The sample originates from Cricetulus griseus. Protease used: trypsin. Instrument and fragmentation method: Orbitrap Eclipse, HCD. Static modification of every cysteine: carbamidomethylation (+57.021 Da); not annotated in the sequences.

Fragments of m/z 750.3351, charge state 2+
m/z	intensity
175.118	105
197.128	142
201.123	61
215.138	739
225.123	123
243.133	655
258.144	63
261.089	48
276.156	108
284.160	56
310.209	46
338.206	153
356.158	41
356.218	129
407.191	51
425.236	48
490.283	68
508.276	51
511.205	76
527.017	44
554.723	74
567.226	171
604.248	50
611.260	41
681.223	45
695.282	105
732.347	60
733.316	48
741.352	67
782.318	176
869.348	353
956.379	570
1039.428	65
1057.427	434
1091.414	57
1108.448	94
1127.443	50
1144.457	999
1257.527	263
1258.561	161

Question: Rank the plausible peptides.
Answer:
1. ELLSTSSSQCMEK (confidence 0.99)

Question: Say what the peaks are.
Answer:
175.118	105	none
197.128	142	none
201.123	61	internal-LS
215.138	739	a2
225.123	123	b2-H2O
243.133	655	b2
258.144	63	y2-H2O
261.089	48	internal-ME
276.156	108	y2
284.160	56	none
310.209	46	none
338.206	153	b3-H2O
356.158	41	none
356.218	129	b3
407.191	51	y3
425.236	48	b4-H2O
490.283	68	none
508.276	51	none
511.205	76	none
527.017	44	none
554.723	74	none
567.226	171	y4
604.248	50	none
611.260	41	none
681.223	45	none
695.282	105	y5
732.347	60	none
733.316	48	none
741.352	67	none
782.318	176	y6
869.348	353	y7
956.379	570	y8
1039.428	65	none
1057.427	434	y9
1091.414	57	none
1108.448	94	none
1127.443	50	y10-NH3
1144.457	999	y10
1257.527	263	none
1258.561	161	none

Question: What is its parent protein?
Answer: WD repeat-containing protein 91 (Wdr91, A0A8C2MVL0), residues 342 to 354; number of other genes with the same peptide: 1.